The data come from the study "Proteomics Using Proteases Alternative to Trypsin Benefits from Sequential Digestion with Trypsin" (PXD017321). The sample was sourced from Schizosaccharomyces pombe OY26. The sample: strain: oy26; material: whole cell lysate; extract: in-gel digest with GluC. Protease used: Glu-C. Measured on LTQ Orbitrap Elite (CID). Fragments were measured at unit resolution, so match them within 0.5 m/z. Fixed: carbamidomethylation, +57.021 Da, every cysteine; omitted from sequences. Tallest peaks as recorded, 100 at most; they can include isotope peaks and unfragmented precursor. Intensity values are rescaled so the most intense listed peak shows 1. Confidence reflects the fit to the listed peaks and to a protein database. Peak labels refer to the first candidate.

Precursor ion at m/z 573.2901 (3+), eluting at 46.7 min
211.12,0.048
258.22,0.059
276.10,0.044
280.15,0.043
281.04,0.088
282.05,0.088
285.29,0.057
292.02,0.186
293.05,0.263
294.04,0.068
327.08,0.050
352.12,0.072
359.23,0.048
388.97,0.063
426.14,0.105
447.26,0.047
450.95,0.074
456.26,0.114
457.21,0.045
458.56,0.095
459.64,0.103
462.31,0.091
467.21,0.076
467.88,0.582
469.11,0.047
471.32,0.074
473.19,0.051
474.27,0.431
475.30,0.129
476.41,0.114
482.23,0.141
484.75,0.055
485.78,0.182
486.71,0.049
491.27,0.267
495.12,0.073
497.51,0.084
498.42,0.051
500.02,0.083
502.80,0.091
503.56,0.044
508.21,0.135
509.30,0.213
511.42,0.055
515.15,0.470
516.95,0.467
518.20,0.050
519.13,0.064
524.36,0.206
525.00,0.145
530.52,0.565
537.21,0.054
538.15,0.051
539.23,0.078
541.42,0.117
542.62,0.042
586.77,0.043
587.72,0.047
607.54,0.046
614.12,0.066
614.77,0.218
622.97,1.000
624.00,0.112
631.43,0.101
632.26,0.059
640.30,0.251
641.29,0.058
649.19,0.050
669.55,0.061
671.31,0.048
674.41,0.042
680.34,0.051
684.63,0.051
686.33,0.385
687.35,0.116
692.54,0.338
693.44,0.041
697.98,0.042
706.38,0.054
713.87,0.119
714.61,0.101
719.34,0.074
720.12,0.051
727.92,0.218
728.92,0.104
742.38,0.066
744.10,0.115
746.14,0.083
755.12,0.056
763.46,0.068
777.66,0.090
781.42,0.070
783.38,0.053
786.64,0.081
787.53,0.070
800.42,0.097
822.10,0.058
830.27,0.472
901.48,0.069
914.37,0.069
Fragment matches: 474.27 y4; 686.33 y6 +PD; 800.42 y7 +N; 914.37 y8 +N; 746.14 y13++; 359.23 b3 +RAM; 515.15 b4 +R; 459.64 b8++; 516.95 b9++ +N; 622.97 b11++ +PD; 467.88 b12+++ +R; 456.26 y4-H2O; 640.30 b6-NH3; 475.30 y4 isotope; 641.29 b6-NH3 isotope; 687.35 y6 isotope
Interpretation: RAMRAAFNNPDRAVE (0.99)
Share of listed intensity explained: 35% | Backbone bonds with an ion: 8 of 14 | Protein match: UV excision repair protein rhp23 (rhp23, O74803) | Species: Schizosaccharomyces pombe | Neutral mass: 1716.848 Da